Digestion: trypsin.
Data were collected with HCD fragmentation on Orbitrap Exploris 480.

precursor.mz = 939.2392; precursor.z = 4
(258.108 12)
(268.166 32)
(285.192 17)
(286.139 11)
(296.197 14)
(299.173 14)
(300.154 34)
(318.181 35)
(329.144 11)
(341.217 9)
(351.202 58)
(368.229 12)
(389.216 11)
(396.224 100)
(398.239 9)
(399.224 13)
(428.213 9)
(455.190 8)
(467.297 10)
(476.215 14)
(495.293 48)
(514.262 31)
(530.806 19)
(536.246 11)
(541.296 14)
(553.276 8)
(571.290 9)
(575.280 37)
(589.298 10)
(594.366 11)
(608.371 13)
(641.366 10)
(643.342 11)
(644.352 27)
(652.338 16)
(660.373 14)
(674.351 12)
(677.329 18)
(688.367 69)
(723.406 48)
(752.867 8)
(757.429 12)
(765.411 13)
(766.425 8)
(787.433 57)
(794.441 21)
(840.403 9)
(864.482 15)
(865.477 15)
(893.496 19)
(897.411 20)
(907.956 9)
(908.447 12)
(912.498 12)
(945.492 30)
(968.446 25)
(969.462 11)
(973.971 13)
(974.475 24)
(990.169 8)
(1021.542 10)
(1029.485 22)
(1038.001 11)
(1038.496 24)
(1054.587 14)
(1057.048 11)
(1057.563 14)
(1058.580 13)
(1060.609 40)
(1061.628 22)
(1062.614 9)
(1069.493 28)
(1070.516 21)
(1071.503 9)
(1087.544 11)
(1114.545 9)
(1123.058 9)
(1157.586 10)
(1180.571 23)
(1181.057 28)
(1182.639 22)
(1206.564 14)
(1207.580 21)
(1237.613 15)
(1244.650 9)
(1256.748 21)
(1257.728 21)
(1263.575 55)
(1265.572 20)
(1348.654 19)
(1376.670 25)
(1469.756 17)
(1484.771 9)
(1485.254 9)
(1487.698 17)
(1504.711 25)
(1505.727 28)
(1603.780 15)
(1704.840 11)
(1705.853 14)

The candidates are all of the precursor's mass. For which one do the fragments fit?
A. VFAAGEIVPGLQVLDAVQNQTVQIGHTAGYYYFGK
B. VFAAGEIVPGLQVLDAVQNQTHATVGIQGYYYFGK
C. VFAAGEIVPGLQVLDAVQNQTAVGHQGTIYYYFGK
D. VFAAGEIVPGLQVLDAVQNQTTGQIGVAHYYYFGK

It's A: VFAAGEIVPGLQVLDAVQNQTVQIGHTAGYYYFGK.

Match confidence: 0.99
Annotated peaks:
* 258.108 = internal-AGE
* 268.166 = internal-PGL
* 286.139 = internal-DAV
* 299.173 = internal-GLQ
* 300.154 = internal-GEI
* 318.181 = b3
* 329.144 = internal-AAGE
* 341.217 = internal-LQV
* 351.202 = y3
* 389.216 = b4
* 396.224 = internal-PGLQ
* 398.239 = internal-GLQV
* 399.224 = internal-GEIV
* 455.190 = internal-AGYY
* 476.215 = y8-NH3²⁺
* 495.293 = internal-PGLQV
* 514.262 = y4
* 575.280 = b6
* 608.371 = internal-PGLQVL
* 660.373 = a7
* 677.329 = y5
* 688.367 = b7
* 752.867 = y13²⁺
* 787.433 = b8
* 840.403 = y6
* 897.411 = y7
* 907.956 = y16-H2O²⁺
* 908.447 = y16-NH3²⁺
* 968.446 = y8
* 973.971 = y17²⁺
* 974.475 = y17²⁺ 13C
* 1029.485 = y18-NH3²⁺
* 1038.001 = y18²⁺
* 1038.496 = y18²⁺ 13C
* 1054.587 = b11
* 1069.493 = y9
* 1087.544 = y19²⁺
* 1114.545 = y20-NH3²⁺
* 1123.058 = y20²⁺
* 1180.571 = y21²⁺
* 1182.639 = b12
* 1206.564 = y10
* 1263.575 = y11
* 1376.670 = y12
* 1487.698 = y13-NH3
* 1504.711 = y13
* 1505.727 = y13 13C
* 1603.780 = y14
* 1704.840 = y15
* 1705.853 = y15 13C